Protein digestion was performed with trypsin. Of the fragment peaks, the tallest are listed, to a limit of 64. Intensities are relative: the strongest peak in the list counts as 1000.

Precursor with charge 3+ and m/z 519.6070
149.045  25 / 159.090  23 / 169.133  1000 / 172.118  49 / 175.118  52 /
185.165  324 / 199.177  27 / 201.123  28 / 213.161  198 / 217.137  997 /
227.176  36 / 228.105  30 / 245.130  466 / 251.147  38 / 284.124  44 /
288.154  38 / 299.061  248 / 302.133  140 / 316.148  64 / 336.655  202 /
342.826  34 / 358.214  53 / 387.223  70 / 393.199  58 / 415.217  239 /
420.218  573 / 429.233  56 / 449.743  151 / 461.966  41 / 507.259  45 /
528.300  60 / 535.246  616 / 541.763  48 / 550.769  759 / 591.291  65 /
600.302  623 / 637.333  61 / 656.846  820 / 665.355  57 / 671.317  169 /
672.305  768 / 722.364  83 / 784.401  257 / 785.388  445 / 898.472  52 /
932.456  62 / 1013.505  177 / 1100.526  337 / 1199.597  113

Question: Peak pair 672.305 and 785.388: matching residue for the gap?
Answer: gap=113.083; residue=leucine or isoleucine (L/I); residue mass=113.084

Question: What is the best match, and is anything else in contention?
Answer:
  LMLVSDILHN[Deamidated]SSAR: probable
  LMLVSDIIHN[Deamidated]SSAR: unlikely
These differ only by I and L, which have the same mass.

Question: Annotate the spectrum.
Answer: 175.118 (y1), 185.165 (int LV-CO), 213.161 (int LV), 217.137 (a2), 227.176 (int IL), 245.130 (b2), 284.124 (int VSD-H2O), 302.133 (int VSD), 316.148 (int SDI), 336.655 (y6++), 358.214 (b3), 393.199 (y7++), 415.217 (int LVSD), 420.218 (y4), 429.233 (int SDIL), 449.743 (y8++), 535.246 (y5), 541.763 (y10-H2O++), 550.769 (y10++), 591.291 (y11-H2O++), 600.302 (y11++), 656.846 (y12++), 672.305 (y6), 722.364 (y13++), 785.388 (y7), 898.472 (y8), 1013.505 (y9), 1100.526 (y10), 1199.597 (y11)